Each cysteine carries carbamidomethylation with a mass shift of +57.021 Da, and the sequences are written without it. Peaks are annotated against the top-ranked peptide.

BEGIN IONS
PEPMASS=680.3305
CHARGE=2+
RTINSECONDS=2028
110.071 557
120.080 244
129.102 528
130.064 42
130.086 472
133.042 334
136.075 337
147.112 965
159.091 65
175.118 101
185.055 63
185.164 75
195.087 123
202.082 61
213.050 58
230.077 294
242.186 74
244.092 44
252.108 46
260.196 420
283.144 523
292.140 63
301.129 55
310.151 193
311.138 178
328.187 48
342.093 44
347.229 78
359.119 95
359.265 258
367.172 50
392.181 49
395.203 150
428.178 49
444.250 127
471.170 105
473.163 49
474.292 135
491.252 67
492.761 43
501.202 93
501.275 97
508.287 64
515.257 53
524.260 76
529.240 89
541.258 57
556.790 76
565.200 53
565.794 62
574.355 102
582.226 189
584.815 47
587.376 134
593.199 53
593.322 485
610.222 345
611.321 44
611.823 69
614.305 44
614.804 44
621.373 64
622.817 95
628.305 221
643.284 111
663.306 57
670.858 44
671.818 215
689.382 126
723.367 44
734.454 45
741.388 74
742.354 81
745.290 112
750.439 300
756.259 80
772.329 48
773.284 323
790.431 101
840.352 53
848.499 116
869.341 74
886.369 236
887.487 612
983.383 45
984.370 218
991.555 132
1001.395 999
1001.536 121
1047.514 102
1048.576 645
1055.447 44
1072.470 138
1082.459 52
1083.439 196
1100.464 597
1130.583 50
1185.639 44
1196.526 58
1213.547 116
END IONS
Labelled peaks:
mz,ion
147.11,y1
260.20,y2
359.27,y3
474.29,y4
587.38,y5
750.44,y6
444.25,y7^2
1001.54,y8
501.28,y8^2
1130.58,y9
565.79,y9^2
622.82,y10^2
230.08,b2
359.12,b3
473.16,b4
610.22,b5
773.28,b6
886.37,b7
1001.40,b8
501.20,b8^2
1100.46,b9
1213.55,b10
129.10,y1-H2O
130.09,y1-NH3
242.19,y2-H2O
492.76,y8-NH3^2
556.79,y9-H2O^2
614.31,y10-NH3^2
213.05,b2-NH3
342.09,b3-NH3
593.20,b5-NH3
756.26,b6-NH3
869.34,b7-NH3
983.38,b8-H2O
984.37,b8-NH3
1082.46,b9-H2O
1083.44,b9-NH3
1196.53,b10-NH3
202.08,a2
582.23,a5
745.29,a6
1072.47,a9
671.82,precursor-NH3^2
244.09,NE internal
252.11,NH internal
301.13,HY internal
328.19,LDV internal
392.18,YLD internal
491.25,YLDV internal
529.24,HYLD internal
110.07,imm H
136.08,imm Y
614.80,y10-NH3^2 M+1
Candidate: DNENHYLDVIK, confident, 99%
Molecular formula: C59H90N16O21
Calculated monoisotopic mass: 1358.6466 Da
Explained intensity: 62%
Bonds covered: 10 of 10
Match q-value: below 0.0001
Measured neutral mass: 1358.646 Da
Order taken from the database: none
Likely also present: FYCPTDNITVK (2+, m/z 679.33): b2 311.14, y3 347.23, b3 471.17, y5 574.36, y6 689.38, y7 790.43, y8 887.49, y9 1047.51

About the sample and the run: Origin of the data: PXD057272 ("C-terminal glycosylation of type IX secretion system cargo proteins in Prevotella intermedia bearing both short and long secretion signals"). Organism(s): Prevotella intermedia ATCC 25611 = DSM 20706. Experimental condition: strain: ATCC 25611; medium: brain-heart infusion and tryptic soy broth with hemin, vitamin K and cysteine; time: 24 h growth. Digested with trypsin. The experiment used Orbitrap Fusion Lumos as its mass spectrometer.